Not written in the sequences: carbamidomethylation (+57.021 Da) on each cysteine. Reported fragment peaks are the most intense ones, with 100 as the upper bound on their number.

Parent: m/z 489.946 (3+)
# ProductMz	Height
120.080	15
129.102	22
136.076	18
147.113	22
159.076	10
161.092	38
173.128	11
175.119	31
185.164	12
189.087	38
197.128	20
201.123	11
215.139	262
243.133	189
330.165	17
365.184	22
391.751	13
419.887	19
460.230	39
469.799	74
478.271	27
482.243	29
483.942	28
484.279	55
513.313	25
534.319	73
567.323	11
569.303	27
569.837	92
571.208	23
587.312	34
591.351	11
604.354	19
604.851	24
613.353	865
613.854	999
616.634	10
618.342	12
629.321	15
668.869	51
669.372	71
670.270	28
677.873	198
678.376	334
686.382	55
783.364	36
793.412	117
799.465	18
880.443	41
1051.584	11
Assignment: LESAEGVLRPGAIR [0.99]
Mods: none; Elemental formula: C63H110N20O20; Explained intensity: 72%; Bond coverage: 8 of 13; Protein match: DNA polymerase epsilon catalytic subunit A (POLE, Q07864); Residues: 1295-1308; Organism: Homo sapiens; Neutral mass: 1466.816 Da; Stretches of unproven order: G6-V7, L8-R9, P10-I13
Peak identities: y1 at 175.119; y5 at 513.313; y7^2 at 391.751; y9^2 at 469.799; y10^2 at 534.319; y11^2 at 569.837; y12^2 at 613.353; y13^2 at 677.873; b2 at 243.133; b3 at 330.165; y12-18^2 at 604.354; y13-18^2 at 668.869; a2 at 215.139; prec-18^3 at 483.942; internal SA at 159.076; y12-18^2 isotope at 604.851; y12^2 isotope at 613.854; y13-18^2 isotope at 669.372

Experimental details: Source species: Homo sapiens. The digest was prepared with trypsin. Fragment ions were generated by HCD.